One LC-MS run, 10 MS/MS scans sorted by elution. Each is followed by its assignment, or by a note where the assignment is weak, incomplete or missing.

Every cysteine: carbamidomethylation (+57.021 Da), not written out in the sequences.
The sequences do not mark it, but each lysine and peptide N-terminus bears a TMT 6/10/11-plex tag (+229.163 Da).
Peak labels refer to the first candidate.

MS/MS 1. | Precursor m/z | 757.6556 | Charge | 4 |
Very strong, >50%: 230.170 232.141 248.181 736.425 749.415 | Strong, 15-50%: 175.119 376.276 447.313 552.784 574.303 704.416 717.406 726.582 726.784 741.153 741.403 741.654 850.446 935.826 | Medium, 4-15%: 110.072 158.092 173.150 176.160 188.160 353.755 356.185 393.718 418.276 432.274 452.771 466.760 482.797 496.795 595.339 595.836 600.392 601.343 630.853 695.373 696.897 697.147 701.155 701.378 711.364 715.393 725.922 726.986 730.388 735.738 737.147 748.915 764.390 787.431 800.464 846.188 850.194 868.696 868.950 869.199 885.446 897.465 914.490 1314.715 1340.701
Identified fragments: 158.092 -> y1-NH3, 175.119 -> y1, 230.170 -> cleaved tag, 432.274 -> b3²⁺, 496.795 -> b4²⁺, 601.343 -> y5, 730.388 -> y6, 741.153 -> prec-CH4SO⁴⁺, 741.403 -> prec-CH4SO⁴⁺ M+1, 741.654 -> prec-CH4SO⁴⁺ M+2
Interpretation: KFEEM[+15.9949]NAELEENKELAQNR selected as M+2 (prob. 0.65); or other (prob. 0.35)

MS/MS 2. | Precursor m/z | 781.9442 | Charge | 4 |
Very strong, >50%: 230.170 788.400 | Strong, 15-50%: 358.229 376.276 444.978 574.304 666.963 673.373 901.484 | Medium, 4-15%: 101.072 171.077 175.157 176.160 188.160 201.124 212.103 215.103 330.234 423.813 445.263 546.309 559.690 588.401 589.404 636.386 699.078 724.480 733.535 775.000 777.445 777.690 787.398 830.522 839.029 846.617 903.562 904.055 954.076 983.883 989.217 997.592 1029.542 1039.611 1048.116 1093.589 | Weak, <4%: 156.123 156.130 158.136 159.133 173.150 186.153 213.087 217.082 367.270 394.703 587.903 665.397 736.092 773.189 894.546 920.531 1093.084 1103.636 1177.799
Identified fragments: 101.072 -> Q immonium, 215.103 -> int VD, 217.082 -> int SE, 230.170 -> cleaved tag, 330.234 -> a1, 358.229 -> b1, 367.270 -> y2²⁺, 376.276 -> y1, 423.813 -> y3²⁺, 444.978 -> y5³⁺, 445.263 -> b2, 546.309 -> a3, 559.690 -> y8³⁺, 574.304 -> b3, 636.386 -> y10³⁺, 665.397 -> y11³⁺, 666.963 -> y5²⁺, 673.373 -> b4, 699.078 -> y12³⁺, 724.480 -> y6²⁺, 733.535 -> y2, 775.000 -> y7²⁺, 777.445 -> prec-NH3⁴⁺, 777.690 -> prec-NH3⁴⁺ M+1, 788.400 -> b5, 830.522 -> y8-NH3²⁺, 839.029 -> y8²⁺, 846.617 -> y3, 894.546 -> y9-H2O²⁺, 901.484 -> b6, 954.076 -> y10²⁺, 997.592 -> y11²⁺, 1029.542 -> b7, 1039.611 -> y12-NH3²⁺, 1048.116 -> y12²⁺, 1103.636 -> y13-NH3²⁺
Interpretation: QSEVDIQTSTEQTDKEIKK selected as M+1 (prob. 0.98)

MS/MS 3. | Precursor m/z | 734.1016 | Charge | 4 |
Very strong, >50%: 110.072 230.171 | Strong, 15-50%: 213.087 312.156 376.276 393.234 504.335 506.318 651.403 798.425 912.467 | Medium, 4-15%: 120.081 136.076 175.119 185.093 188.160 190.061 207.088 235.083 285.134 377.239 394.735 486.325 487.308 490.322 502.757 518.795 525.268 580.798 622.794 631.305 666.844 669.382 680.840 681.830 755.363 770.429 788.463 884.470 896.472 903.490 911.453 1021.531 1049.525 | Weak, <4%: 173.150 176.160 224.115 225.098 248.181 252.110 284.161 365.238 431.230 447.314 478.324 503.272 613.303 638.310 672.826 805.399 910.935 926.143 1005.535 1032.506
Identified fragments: nothing assigned
Interpretation: no reliable match

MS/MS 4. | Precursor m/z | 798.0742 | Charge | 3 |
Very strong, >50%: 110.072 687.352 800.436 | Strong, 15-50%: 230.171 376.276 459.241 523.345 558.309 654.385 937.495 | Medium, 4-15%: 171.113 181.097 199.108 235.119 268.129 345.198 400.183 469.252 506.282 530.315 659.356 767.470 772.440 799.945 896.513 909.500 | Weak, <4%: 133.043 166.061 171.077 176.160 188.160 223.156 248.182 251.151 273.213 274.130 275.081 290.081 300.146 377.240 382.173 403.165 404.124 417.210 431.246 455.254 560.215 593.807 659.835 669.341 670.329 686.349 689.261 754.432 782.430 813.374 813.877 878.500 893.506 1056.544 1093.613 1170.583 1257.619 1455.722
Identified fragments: 110.072 -> H immonium, 133.043 -> C(cam) immonium, 171.113 -> int PT-CO, 181.097 -> int PT-H2O, 199.108 -> int PT, 223.156 -> int IH-CO, 230.171 -> cleaved tag, 235.119 -> int HP, 251.151 -> int IH, 275.081 -> int NC, 290.081 -> int CE, 345.198 -> b1, 376.276 -> y1, 400.183 -> int PTSN, 403.165 -> int CEI, 404.124 -> int NCE, 431.246 -> a2, 459.241 -> b2, 469.252 -> b6²⁺, 523.345 -> y2, 530.315 -> a3, 558.309 -> b3, 560.215 -> int PTSNC, 654.385 -> y3, 659.356 -> a4, 659.835 -> b10-H2O²⁺, 669.341 -> b4-H2O, 670.329 -> b4-NH3, 687.352 -> b4, 689.261 -> int PTSNCE, 767.470 -> y4, 772.440 -> a5, 782.430 -> b5-H2O, 800.436 -> b5, 813.374 -> b12²⁺, 813.877 -> b12²⁺ M+1, 878.500 -> y5-H2O, 896.513 -> y5, 909.500 -> a6, 937.495 -> b6, 1056.544 -> y6, 1170.583 -> y7, 1257.619 -> y8, 1455.722 -> y10
Interpretation: N[+0.9840]NVEIHPTSNCEIMFK (prob. 0.95)
Precursor error: +1.6 ppm

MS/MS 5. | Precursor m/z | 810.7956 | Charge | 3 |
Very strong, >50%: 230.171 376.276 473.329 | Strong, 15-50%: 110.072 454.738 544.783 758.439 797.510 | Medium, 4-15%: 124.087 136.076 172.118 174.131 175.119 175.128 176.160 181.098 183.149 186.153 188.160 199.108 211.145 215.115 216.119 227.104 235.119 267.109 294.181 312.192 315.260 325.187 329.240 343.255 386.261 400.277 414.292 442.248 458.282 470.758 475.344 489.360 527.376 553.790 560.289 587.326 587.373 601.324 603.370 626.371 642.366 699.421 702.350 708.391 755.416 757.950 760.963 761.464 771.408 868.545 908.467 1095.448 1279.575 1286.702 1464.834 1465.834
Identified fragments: 110.072 -> H immonium, 181.098 -> int PT-H2O, 183.149 -> int PL-CO, 199.108 -> int PT, 211.145 -> int PL, 230.171 -> cleaved tag, 235.119 -> int HP, 267.109 -> int EH, 294.181 -> int PTL-H2O, 312.192 -> int PTL, 325.187 -> int PLN, 329.240 -> b1, 376.276 -> y1, 400.277 -> b2, 454.738 -> b6²⁺, 473.329 -> y2, 544.783 -> b8-H2O²⁺, 553.790 -> b8²⁺, 587.373 -> y3, 601.324 -> b9-H2O²⁺, 642.366 -> b4, 708.391 -> b11-H2O²⁺, 771.408 -> b5, 797.510 -> y5, 868.545 -> y6, 908.467 -> b6
Interpretation: VAP[+15.9949]EEHPTLLTEAPLNPK (prob. 0.65); or other (prob. 0.35)

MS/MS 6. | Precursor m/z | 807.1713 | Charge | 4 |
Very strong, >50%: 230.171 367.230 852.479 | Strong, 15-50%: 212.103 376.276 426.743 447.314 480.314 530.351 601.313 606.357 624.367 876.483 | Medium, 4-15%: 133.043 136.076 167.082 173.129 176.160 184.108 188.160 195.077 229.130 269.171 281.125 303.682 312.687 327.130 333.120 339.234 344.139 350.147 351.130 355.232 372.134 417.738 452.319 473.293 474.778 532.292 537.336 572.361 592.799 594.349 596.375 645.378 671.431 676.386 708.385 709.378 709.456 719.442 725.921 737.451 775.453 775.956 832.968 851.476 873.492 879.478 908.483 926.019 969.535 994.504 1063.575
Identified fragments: 133.043 -> C(cam) immonium, 136.076 -> Y immonium, 184.108 -> int PN-CO, 212.103 -> int PN, 230.171 -> cleaved tag, 269.171 -> b3²⁺, 303.682 -> b4-H2O²⁺, 312.687 -> b4²⁺, 327.130 -> int DPN, 339.234 -> a1, 367.230 -> b1, 372.134 -> int PNC, 376.276 -> y1, 417.738 -> b6-H2O²⁺, 426.743 -> b6²⁺, 447.314 -> y2, 452.319 -> a2, 473.293 -> int KD, 480.314 -> b2, 530.351 -> y3-CH4SO, 532.292 -> b8²⁺, 537.336 -> b3, 572.361 -> int VKD, 594.349 -> y3, 596.375 -> a4, 606.357 -> b4-H2O, 624.367 -> b4, 645.378 -> y4-CH4SO, 671.431 -> int DVVK, 676.386 -> y8-CH4SO²⁺, 708.385 -> y8²⁺, 709.378 -> y4, 709.456 -> a5, 719.442 -> b5-H2O, 737.451 -> b5, 852.479 -> b6, 876.483 -> y12-CH4SO²⁺, 879.478 -> y6-CH4SO, 908.483 -> y12²⁺, 994.504 -> y7-CH4SO, 1063.575 -> b8
Interpretation: HIGSIDPNCSVSDVVKDAYDM[+15.9949]AK selected as M+1 (prob. 0.99)

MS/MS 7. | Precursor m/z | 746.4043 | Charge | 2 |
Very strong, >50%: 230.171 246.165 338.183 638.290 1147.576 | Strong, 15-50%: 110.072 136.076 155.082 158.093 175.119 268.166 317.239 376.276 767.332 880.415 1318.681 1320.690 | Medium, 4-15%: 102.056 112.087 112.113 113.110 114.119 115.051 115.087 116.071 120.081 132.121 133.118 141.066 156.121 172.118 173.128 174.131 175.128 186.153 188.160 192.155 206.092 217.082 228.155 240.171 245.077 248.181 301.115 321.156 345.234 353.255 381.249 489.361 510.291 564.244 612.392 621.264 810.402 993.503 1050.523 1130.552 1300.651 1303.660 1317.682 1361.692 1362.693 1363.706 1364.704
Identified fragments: nothing assigned
Interpretation: no peptide assigned

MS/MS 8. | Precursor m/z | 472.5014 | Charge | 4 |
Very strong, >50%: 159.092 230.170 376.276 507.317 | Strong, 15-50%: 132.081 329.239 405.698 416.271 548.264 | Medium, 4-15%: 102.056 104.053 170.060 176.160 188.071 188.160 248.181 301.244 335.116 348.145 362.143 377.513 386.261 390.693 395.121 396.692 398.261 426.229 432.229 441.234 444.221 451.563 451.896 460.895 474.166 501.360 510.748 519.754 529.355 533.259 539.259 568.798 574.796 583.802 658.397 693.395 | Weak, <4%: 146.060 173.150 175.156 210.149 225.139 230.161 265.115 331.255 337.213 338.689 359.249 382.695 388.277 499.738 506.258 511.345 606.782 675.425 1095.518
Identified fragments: 102.056 -> E immonium, 104.053 -> M immonium, 159.092 -> W immonium, 230.170 -> cleaved tag, 301.244 -> a1, 329.239 -> b1, 338.689 -> y3-NH3²⁺, 359.249 -> y1-NH3, 376.276 -> y1, 388.277 -> a2, 398.261 -> b2-H2O, 416.271 -> b2, 499.738 -> y6-H2O²⁺, 501.360 -> a3, 507.317 -> y2, 511.345 -> b3-H2O, 529.355 -> b3, 606.782 -> y8-NH3²⁺, 658.397 -> b4, 693.395 -> y3, 1095.518 -> b8
Interpretation: VSLENVEGVWMK with a calcium ion in place of two protons (+37.947 Da); the site is not settled (prob. 0.90)

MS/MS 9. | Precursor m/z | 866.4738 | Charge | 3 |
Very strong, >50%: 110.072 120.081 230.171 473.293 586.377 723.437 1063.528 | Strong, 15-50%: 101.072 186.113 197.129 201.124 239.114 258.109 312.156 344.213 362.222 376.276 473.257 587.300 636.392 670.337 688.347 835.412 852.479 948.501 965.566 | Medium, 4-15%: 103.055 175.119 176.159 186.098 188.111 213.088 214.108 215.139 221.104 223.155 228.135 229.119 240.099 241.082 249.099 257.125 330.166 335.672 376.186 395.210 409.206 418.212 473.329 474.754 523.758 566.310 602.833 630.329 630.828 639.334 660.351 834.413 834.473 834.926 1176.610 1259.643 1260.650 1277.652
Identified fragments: 101.072 -> Q immonium, 110.072 -> H immonium, 120.081 -> F immonium, 197.129 -> int LT-H2O, 201.124 -> int TV, 215.139 -> int LT, 228.135 -> int VQ, 229.119 -> int LD, 230.171 -> cleaved tag, 257.125 -> int QQ, 312.156 -> int DLT-H2O, 330.166 -> int DLT, 344.213 -> b1, 362.222 -> y4²⁺, 376.186 -> int FLD, 376.276 -> y1, 473.257 -> b2, 473.293 -> y2, 586.377 -> y3, 587.300 -> b3, 602.833 -> y8-NH3²⁺, 660.351 -> a4, 670.337 -> b4-H2O, 688.347 -> b4, 723.437 -> y4, 834.473 -> y5-H2O, 835.412 -> b5, 852.479 -> y5, 948.501 -> b6, 965.566 -> y6, 1063.528 -> b7, 1176.610 -> b8, 1259.643 -> b9-H2O, 1260.650 -> b9-H2O M+1, 1277.652 -> b9
Interpretation: NENTFLDLTVQQIEHLN[-17.0265]K (prob. 0.75); or other (prob. 0.25)

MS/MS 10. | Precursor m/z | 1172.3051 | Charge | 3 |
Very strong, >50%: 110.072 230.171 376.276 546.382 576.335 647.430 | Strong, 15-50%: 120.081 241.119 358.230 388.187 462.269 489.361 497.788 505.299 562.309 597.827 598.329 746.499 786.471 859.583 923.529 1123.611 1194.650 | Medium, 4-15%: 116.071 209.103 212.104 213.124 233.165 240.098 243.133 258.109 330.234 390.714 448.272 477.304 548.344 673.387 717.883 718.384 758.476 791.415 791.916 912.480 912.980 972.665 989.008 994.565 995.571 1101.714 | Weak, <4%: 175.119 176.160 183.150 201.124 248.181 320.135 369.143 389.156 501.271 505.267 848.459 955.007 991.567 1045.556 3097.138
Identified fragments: 110.072 -> H immonium, 120.081 -> F immonium, 201.124 -> int VT, 209.103 -> int HA, 213.124 -> int PE[+14.0157]-CO, 230.171 -> cleaved tag, 240.098 -> int EQ-H2O, 241.119 -> int PE[+14.0157], 243.133 -> int IE, 258.109 -> int EQ, 330.234 -> a1, 358.230 -> b1, 376.276 -> y1, 388.187 -> int PE[+14.0157]F, 462.269 -> b6²⁺, 477.304 -> a2, 489.361 -> y2, 497.788 -> b7²⁺, 501.271 -> int PE[+14.0157]FI, 505.299 -> b2, 546.382 -> y3, 548.344 -> a3, 562.309 -> b8²⁺, 576.335 -> b3, 597.827 -> b9²⁺, 598.329 -> b9²⁺ M+1, 647.430 -> y4, 673.387 -> b4, 717.883 -> b11²⁺, 718.384 -> b11²⁺ M+1, 746.499 -> y5, 758.476 -> a5, 786.471 -> b5, 791.415 -> b12²⁺, 791.916 -> b12²⁺ M+1, 859.583 -> y6, 912.480 -> b14²⁺, 923.529 -> b6, 972.665 -> y7, 994.565 -> b7, 1101.714 -> y8, 1123.611 -> b8, 1194.650 -> b9
Interpretation: QFAPIHAEAPE[+14.0157]FIEM[+15.9949]SVEQEILVTGIK (prob. 0.85); or other (prob. 0.15)
Precursor error: +2.8 ppm

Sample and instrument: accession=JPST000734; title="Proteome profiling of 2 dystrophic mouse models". The sample originates from Mus musculus. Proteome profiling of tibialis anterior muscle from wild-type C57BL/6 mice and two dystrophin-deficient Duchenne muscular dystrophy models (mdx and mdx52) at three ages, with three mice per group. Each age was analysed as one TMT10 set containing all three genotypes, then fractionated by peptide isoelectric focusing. Experimental condition: strain: C57BL/6 background; material: tibialis anterior muscle; health: mixed: healthy and Duchenne muscular dystrophy models; time: 16 weeks of age; multiplexed genotypes: wild type, mdx, mdx52 (3 mice each); fraction: IEF fraction 52. Digest: trypsin. Measured on Q Exactive (HCD).